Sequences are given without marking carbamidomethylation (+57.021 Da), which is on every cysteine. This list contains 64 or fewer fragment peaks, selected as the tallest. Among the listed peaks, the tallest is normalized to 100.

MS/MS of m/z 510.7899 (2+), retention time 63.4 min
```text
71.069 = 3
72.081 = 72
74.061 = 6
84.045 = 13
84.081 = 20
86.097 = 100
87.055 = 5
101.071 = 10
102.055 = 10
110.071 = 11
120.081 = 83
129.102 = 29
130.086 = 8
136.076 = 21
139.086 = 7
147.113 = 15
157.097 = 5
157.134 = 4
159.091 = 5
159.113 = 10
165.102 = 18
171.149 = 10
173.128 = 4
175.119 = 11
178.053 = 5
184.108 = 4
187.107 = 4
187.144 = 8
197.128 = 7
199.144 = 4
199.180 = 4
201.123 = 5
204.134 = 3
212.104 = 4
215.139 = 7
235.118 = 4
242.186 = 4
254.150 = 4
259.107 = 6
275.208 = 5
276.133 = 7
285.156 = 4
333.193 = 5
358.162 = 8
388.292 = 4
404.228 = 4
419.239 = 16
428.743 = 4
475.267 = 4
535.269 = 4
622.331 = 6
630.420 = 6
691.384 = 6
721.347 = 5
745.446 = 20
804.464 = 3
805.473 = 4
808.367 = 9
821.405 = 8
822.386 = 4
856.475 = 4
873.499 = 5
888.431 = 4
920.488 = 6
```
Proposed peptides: {"FQDIEKIK": "50%", "FQDLEKLK": "50%"}
The sequence fits with Ile and with Leu.
Precursor neutral mass: 1019.565 Da
Peaks accounted for (top candidate):
84.045  immonium E-H2O
84.081  immonium K-NH3
86.097  immonium L/I
101.071  immonium Q
102.055  immonium E
120.081  immonium F
129.102  y1-H2O
130.086  y1-NH3
147.113  y1
242.186  y2-H2O
259.107  b2-NH3
276.133  b2
358.162  internal-DIE
388.292  y3
428.743  y7-NH3²⁺
630.420  y5
745.446  y6
856.475  y7-NH3
873.499  y7

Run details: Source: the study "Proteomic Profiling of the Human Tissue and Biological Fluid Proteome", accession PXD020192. Source organism: Homo sapiens. Sample details: material: frontal cortex; clinical group: normal. Protease used: trypsin. Note that the data were acquired on Q Exactive HF with HCD fragmentation.